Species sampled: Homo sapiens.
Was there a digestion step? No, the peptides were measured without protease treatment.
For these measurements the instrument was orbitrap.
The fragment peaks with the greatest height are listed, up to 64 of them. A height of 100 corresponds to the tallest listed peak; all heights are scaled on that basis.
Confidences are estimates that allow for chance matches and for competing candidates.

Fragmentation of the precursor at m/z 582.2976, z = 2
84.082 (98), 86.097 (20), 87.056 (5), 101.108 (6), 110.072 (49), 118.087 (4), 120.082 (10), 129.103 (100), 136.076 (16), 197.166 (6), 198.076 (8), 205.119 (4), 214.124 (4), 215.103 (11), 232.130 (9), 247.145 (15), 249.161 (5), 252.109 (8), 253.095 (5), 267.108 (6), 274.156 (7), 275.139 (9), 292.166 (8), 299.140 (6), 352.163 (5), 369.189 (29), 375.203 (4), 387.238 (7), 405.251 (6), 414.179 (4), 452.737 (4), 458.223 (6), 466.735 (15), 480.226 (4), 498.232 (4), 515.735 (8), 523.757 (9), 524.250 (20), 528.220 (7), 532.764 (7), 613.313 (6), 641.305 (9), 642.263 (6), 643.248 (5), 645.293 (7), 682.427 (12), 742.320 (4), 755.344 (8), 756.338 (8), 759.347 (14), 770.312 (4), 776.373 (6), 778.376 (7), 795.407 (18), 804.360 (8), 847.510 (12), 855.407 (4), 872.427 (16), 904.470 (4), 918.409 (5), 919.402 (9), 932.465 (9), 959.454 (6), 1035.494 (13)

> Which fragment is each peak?
118.087 (y1), 232.130 (y2), 369.189 (y3), 498.232 (y4), 759.347 (y6), 872.427 (y7), 1035.494 (y8), 292.166 (b2), 405.251 (b3), 795.407 (b6), 932.465 (b7), 466.735 (b7^2), 523.757 (b8^2), 215.103 (y2-NH3), 352.163 (y3-NH3), 480.226 (y4-H2O), 742.320 (y6-NH3), 855.407 (y7-NH3), 274.156 (b2-H2O), 275.139 (b2-NH3), 387.238 (b3-H2O), 778.376 (b6-NH3), 458.223 (b7-NH3^2), 101.108 (a1), 904.470 (a7), 252.109 (int. HN), 267.108 (int. EH), 375.203 (int. INF), 414.179 (int. FEH), 528.220 (int. NFEH), 84.082 (imm. K-NH3), 86.097 (imm. L/I), 87.056 (imm. N), 110.072 (imm. H), 120.082 (imm. F), 136.076 (imm. Y)

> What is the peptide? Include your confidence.
- KYINFEHNV, probability 0.99

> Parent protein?
Nuclear pore complex protein Nup160 (NUP160, Q12769), residues 420 to 428.

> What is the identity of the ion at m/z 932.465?
The m/z 932.465 peak is b7, meaning the first 7 residues (KYINFEH), charge 1+.